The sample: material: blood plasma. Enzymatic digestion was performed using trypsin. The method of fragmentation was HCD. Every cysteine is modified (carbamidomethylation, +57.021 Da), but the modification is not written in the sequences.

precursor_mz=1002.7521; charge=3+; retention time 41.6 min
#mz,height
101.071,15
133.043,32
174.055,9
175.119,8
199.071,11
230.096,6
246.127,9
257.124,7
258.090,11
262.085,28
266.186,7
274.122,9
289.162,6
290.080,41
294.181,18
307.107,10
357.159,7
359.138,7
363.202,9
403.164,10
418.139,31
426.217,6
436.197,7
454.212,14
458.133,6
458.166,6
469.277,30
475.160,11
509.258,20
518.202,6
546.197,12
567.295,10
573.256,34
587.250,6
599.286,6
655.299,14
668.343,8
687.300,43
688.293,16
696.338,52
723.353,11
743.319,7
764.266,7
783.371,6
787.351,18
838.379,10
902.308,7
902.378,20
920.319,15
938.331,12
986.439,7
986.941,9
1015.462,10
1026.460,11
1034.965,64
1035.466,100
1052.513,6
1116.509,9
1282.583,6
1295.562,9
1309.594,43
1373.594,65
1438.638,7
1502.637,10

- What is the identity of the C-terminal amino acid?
  Arginine (R).

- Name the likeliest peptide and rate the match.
  #1 CEQGAW[Dioxidation]SSPPVCLEPCTIDVDHM[Oxidation]NR (0.90)

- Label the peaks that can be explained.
  175.119: y1 +R; 289.162: y2 +N; 436.197: y3 +M[Oxidation]; 573.256: y4 +H; 787.351: y6 +VD; 902.378: y7 +D; 1015.462: y8 +I; 1116.509: y9 +T; 1373.594: y11 +PC; 687.300: y11^2; 1502.637: y12 +E; 986.439: y16^2; 1034.965: y17^2 +P; 290.080: b2 +CE; 418.139: b3 +Q; 475.160: b4 +G; 546.197: b5 +A; 764.266: b6 +W[Dioxidation]; 938.331: b8 +SS; 509.258: y4-CH4SO; 723.353: y6-CH4SO; 838.379: y7-CH4SO; 1052.513: y9-CH4SO; 1309.594: y11-CH4SO; 655.299: y11-CH4SO^2; 1438.638: y12-CH4SO; 1026.460: y17-NH3^2; 458.133: b4-NH3; 920.319: b8-H2O; 133.043: a1; 262.085: a2; 518.202: a5; 230.096: PC-CO internal; 246.127: CL-CO internal; 257.124: QGA internal; 258.090: PC internal; 274.122: CL internal; 294.181: PPV internal; 357.159: PVC internal; 359.138: PCT internal; 403.164: CLE internal; 454.212: PPVC internal; 567.295: PPVCL internal; 587.250: PCTID internal; 599.286: PVCLE internal; 696.338: PPVCLE internal; 101.071: imm Q; 986.941: y16^2 M+1; 1035.466: y17^2 M+1

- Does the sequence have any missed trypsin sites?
  The peptide contains none.

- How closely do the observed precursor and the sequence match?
  The theoretical m/z is 1002.7543, which gives an error of -2.2 ppm.

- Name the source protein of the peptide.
  Coagulation factor XIII B chain (F13b, Q07968), residues 440 to 464.

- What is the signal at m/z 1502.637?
  What appears at m/z 1502.637 is y12, namely the last 12 residues (EPCTIDVDHMNR), charge 1+.